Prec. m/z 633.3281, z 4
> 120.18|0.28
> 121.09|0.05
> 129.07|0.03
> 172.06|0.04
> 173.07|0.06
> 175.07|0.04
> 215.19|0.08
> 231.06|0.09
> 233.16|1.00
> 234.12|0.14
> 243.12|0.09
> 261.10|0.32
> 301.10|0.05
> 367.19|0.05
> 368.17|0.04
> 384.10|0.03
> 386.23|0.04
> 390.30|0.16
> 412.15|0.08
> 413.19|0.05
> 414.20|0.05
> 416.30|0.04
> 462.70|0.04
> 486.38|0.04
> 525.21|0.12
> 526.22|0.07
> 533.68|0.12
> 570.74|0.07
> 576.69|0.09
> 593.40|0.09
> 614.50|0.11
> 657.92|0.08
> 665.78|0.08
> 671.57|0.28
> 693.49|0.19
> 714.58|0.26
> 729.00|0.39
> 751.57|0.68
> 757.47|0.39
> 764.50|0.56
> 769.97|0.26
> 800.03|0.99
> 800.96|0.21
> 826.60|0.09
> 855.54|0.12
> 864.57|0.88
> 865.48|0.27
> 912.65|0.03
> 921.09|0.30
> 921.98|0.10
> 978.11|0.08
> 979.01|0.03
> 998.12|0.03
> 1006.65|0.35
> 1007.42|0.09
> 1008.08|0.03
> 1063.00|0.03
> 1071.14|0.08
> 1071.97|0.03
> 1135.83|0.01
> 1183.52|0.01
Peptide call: FLEEGNLEAAAAEKQRVEELQR
Chance of being right: 99%
PTMs: none
Calculated monoisotopic mass: 2529.2823 Da
Protein match: Oxysterol-binding protein-related protein 6 (Osbpl6, Q8BXR9)
Location: 884-905
Species: Mus musculus
Precursor neutral mass: 2529.283 Da
Stretches of unproven order: F1-L2, K14-E19, L20-Q21
Fragment ions: 175.07 (y1), 416.30 (y3), 593.40 (y9(2+)), 657.92 (y10(2+)), 693.49 (y11(2+)), 462.70 (y11(3+)), 729.00 (y12(2+)), 486.38 (y12(3+)), 764.50 (y13(2+)), 800.03 (y14(2+)), 533.68 (y14(3+)), 864.57 (y15(2+)), 576.69 (y15(3+)), 921.09 (y16(2+)), 614.50 (y16(3+)), 978.11 (y17(2+)), 1006.65 (y18(2+)), 671.57 (y18(3+)), 1071.14 (y19(2+)), 714.58 (y19(3+)), 757.47 (y20(3+)), 261.10 (b2), 390.30 (b3), 855.54 (y15-18(2+)), 243.12 (b2-18), 233.16 (a2), 120.18 (F immonium)

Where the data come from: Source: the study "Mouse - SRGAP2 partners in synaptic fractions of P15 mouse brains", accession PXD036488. Derived from Mus musculus. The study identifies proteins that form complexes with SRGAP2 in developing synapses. Sample details: strain: Swiss; material: brain synaptic membrane fraction; time: postnatal day 15; extract: co-immunoprecipitation, on-bead tryptic digest. The proteins were cleaved with trypsin. Setup: Orbitrap Fusion, HCD. Fragment m/z values are accurate only to about 0.5.